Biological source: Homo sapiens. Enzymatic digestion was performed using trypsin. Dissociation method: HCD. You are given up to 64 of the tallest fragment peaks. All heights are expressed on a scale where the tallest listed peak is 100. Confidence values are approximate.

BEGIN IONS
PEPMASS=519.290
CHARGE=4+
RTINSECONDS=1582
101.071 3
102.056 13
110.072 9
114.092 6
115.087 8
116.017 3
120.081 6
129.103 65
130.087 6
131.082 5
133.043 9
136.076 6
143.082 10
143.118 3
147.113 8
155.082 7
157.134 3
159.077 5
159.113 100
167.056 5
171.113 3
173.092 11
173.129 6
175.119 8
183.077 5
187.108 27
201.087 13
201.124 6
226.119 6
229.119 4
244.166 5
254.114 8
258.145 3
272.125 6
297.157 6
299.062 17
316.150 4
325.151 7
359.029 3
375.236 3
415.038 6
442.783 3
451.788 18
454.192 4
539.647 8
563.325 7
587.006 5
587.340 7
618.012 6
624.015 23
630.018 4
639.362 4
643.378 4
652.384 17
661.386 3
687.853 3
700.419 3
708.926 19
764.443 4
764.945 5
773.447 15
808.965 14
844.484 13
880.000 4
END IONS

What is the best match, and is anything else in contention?
SVEAAAELSAKDLKEKKEK
Estimated confidence: 99%

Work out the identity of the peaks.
{"102.056": "imm E", "115.087": "int. AA-CO", "129.103": "y1-H2O", "130.087": "y1-NH3", "131.082": "int. SA-CO", "143.082": "int. AA", "147.113": "y1", "159.077": "int. SA", "159.113": "a2", "173.092": "int. EA-CO", "173.129": "int. LS-CO", "183.077": "int. EA-H2O", "187.108": "b2", "201.087": "int. EA", "201.124": "int. LS", "229.119": "int. VE", "254.114": "int. EAA-H2O", "258.145": "y2-H2O", "272.125": "int. EAA", "316.150": "b3", "442.783": "y7-H2O++", "451.788": "y7++", "539.647": "y14+++", "563.325": "y15+++", "587.006": "y16+++", "587.340": "y16+++ iso1", "630.018": "y17+++", "643.378": "y5-H2O", "652.384": "y11++", "661.386": "y5", "700.419": "y12-NH3++", "708.926": "y12++", "764.443": "y13-H2O++", "764.945": "y13-H2O++ iso1", "773.447": "y13++", "808.965": "y14++", "844.484": "y15++", "880.000": "y16++"}

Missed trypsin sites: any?
After K11, K14, K16 and K17; 4 in total.

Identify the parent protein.
Parathymosin (PTMS, P20962), residues 5 to 23.

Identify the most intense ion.
At m/z 159.113: a2, corresponding to the first 2 residues (SV), charge 1+, minus CO.

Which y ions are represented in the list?
y1, y5, y7, y11, y12, y13, y14, y15, y16 and y17.